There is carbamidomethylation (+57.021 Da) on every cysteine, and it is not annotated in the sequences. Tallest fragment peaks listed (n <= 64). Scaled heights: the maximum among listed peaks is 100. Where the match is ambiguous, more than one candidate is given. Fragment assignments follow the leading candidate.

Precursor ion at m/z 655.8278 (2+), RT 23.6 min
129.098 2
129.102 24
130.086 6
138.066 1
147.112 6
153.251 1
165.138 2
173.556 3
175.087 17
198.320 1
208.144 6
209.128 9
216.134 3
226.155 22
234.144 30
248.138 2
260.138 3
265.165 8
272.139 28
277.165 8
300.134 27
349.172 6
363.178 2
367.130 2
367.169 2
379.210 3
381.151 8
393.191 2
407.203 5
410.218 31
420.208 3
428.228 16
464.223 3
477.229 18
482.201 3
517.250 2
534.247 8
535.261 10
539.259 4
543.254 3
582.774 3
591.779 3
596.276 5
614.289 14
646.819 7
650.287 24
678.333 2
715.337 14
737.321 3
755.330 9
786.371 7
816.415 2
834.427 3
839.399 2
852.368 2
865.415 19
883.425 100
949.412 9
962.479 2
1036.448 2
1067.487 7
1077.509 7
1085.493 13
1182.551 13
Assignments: [(147.112, "y(1) +K"), (234.144, "y(2) +S"), (349.172, "y(3) +D"), (420.208, "y(4) +A"), (477.229, "y(5) +G"), (614.289, "y(6) +H"), (715.337, "y(7) +T"), (786.371, "y(8) +A"), (883.425, "y(9) +P"), (1085.493, "y(10) +W(+15.99)"), (543.254, "y(10)++"), (1182.551, "y(11) +P"), (591.779, "y(11)++"), (226.155, "b(2) +KP"), (428.228, "b(3) +W(+15.99)"), (834.427, "b(7)"), (962.479, "b(9) +GA"), (1077.509, "b(10) +D"), (539.259, "b(10)++"), (582.774, "b(11)++ +S"), (129.102, "y(1)-H2O"), (130.086, "y(1)-NH3"), (216.134, "y(2)-H2O"), (596.276, "y(6)-H2O"), (865.415, "y(9)-H2O"), (1067.487, "y(10)-H2O"), (534.247, "y(10)-H2O++"), (208.144, "b(2)-H2O"), (209.128, "b(2)-NH3"), (410.218, "b(3)-H2O"), (816.415, "b(7)-H2O"), (646.819, "parent-H2O++"), (272.139, "internal PW(+15.99)-CO"), (300.134, "internal PW(+15.99)"), (367.169, "internal ATHG"), (381.151, "internal HGAD"), (407.203, "internal PATH"), (464.223, "internal PATHG"), (535.261, "internal PATHGA")]
Likeliest peptide: KPW(+15.99)PATHGADSK, 0.90
Mods: oxidation on W3
Elemental formula: C58H87N17O18
Calculated monoisotopic mass: 1309.6415 Da
Explained intensity: 81%
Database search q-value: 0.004
Measured neutral mass: 1309.641 Da

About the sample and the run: The enzyme used for digestion was trypsin. The spectra were recorded on Orbitrap Fusion.